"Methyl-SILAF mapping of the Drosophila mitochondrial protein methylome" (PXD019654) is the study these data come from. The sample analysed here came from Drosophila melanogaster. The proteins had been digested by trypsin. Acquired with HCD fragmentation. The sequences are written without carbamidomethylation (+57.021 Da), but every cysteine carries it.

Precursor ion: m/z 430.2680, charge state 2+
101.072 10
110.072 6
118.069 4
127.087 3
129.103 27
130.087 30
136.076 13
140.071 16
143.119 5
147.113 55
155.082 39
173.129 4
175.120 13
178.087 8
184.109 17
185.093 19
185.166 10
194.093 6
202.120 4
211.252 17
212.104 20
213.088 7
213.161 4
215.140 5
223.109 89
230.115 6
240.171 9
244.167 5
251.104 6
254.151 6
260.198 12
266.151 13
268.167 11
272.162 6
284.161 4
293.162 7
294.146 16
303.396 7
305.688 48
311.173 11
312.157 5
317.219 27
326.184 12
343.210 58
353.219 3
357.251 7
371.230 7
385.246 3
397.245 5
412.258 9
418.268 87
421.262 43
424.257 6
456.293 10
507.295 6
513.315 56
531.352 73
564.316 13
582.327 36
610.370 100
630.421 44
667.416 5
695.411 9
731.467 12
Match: QTVITGIK (prob. 99%)
Mass error: +4.6 ppm | Bonds covered: 7 of 7 | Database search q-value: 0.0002 | Precursor neutral mass: 858.521 Da
Annotated peaks: 101.072 -> a1+, 129.103 -> y1-H2O+, 130.087 -> y1-NH3+, 147.113 -> y1+, 185.166 -> int VI-CO, 202.120 -> a2+, 212.104 -> b2-H2O+, 213.088 -> b2-NH3+, 213.161 -> int VI, 215.140 -> int IT, 230.115 -> b2+, 254.151 -> int ITG-H2O, 260.198 -> y2+, 272.162 -> int ITG, 311.173 -> b3-H2O+, 312.157 -> b3-NH3+, 317.219 -> y3+, 371.230 -> int VITG, 385.246 -> int ITGI, 418.268 -> y4+, 421.262 -> prec-H2O++, 424.257 -> b4-H2O+, 531.352 -> y5+, 582.327 -> b6-H2O+, 630.421 -> y6+, 695.411 -> b7-H2O+, 731.467 -> y7+
Likely also present: SYPGIPAR/2 at m/z 430.74, with 175.120 -> y1+, 251.104 -> b2+, 343.210 -> y3+, 456.293 -> y4+, 513.315 -> y5+, 610.370 -> y6+